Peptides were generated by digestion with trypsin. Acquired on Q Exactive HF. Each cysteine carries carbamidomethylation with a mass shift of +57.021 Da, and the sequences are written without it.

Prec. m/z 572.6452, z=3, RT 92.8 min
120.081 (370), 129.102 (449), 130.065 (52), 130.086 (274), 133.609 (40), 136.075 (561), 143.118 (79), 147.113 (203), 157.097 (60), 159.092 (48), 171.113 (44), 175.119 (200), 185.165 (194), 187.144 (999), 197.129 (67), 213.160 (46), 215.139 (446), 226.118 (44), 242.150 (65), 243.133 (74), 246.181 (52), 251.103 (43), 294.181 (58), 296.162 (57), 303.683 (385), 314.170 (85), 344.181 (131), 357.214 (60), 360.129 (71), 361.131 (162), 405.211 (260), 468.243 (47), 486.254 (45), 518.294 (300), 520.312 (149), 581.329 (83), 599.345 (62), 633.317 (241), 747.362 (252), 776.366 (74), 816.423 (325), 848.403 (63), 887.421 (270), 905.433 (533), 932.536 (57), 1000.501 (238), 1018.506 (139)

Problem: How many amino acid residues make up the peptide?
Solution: Residue count: 16.

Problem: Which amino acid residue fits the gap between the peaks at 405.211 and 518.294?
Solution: Here the gap is 113.083, a match for leucine or isoleucine (L/I) with its residue mass of 113.084.

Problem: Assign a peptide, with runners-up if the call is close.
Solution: TLEIAAVLGTNDITER
Certainty: 0.99

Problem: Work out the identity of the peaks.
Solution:
  187.144 a2
  905.433 y8
  215.139 b2
  518.294 y4
  887.421 y8-H2O
  405.211 y3
  747.362 y6
  633.317 y5
  1000.501 y9-H2O
  175.119 y1
  185.165 internal-VL-CO
  1018.506 y9
  344.181 b3
  314.170 internal-EIA
  581.329 b6-H2O
  143.118 internal-AV-CO
  243.133 internal-LE
  197.129 b2-H2O
  242.150 internal-AAV
  848.403 y7
  599.345 b6
  296.162 internal-EIA-H2O
  213.160 internal-VL
  171.113 internal-AV

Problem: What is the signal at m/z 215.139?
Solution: The peak at m/z 215.139 belongs to b2, i.e. the first 2 residues (TL), charge 1+.